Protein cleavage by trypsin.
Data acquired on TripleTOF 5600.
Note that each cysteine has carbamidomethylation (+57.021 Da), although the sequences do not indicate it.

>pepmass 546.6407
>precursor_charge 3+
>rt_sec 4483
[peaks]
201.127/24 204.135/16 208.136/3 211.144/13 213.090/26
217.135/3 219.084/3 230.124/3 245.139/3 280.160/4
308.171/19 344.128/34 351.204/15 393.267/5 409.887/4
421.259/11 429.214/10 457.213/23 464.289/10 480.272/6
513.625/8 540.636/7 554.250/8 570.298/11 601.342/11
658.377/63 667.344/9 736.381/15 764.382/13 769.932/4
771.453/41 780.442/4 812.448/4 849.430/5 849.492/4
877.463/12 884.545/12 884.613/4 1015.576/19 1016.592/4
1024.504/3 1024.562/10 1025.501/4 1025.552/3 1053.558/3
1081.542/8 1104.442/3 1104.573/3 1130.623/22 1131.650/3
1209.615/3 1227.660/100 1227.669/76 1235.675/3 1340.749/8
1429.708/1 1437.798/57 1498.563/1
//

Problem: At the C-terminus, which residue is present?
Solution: Lysine, K.

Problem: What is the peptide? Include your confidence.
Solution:
* VTPLPDMLIGHLFGK | 99%

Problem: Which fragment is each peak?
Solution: 201.127 [b2] | 204.135 [y2] | 211.144 [int(PL)] | 213.090 [int(PD)] | 280.160 [b3-H2O] | 308.171 [int(IGH)] | 344.128 [int(PDM)] | 351.204 [y3] | 421.259 [int(LIGH)] | 457.213 [int(LPDM)] | 464.289 [y4] | 540.636 [precursor-H2O 3+] | 570.298 [int(PDMLI)] | 601.342 [y5] | 658.377 [y6] | 736.381 [b7-H2O] | 769.932 [y14 2+] | 771.453 [y7] | 884.545 [y8] | 1015.576 [y9] | 1130.623 [y10] | 1227.660 [y11] | 1340.749 [y12] | 1437.798 [y13]

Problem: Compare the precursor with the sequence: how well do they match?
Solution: The calculated value is m/z 546.6410, and the resulting error is -0.5 ppm.